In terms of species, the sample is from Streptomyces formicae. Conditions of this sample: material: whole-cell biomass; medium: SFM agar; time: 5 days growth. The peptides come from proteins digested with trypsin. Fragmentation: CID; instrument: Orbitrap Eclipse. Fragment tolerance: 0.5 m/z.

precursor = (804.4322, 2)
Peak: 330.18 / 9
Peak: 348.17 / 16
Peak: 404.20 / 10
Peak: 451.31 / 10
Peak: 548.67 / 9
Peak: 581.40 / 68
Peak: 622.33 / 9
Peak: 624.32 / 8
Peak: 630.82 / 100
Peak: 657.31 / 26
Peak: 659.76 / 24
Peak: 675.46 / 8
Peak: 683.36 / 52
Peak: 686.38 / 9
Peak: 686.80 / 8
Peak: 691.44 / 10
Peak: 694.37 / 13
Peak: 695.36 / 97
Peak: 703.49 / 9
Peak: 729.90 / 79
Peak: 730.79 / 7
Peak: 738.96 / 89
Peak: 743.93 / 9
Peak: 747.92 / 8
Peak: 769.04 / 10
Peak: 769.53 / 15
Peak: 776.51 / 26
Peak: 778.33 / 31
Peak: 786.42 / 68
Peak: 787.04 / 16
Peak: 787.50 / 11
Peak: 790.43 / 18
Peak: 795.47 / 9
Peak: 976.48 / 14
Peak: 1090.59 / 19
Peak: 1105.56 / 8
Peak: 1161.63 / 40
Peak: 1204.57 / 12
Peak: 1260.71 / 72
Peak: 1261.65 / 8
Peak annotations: y3+ (348.17), y10+ (1105.56), y11+ (1204.57), b1+ (404.20), b5+ (790.43), b6+ (976.48), b7+ (1090.59), b8+ (1161.63), b9+ (1260.71), y3-H2O+ (330.18), precursor-H2O++ (795.47), b9+ isotope (1261.65)
Match: [+304.2071]-VVGTEWNAVESL (confident, 99%)
Precursor mass error: -1.8 ppm
Intensity explained: 22%
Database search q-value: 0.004
Source protein: Ferric hydroxamate ABC transporter, periplasmic substrate binding protein FhuD (KY5_0692c, A0A291Q1U5)
Protein's organism: Streptomyces formicae
Precursor neutral mass: 1606.850 Da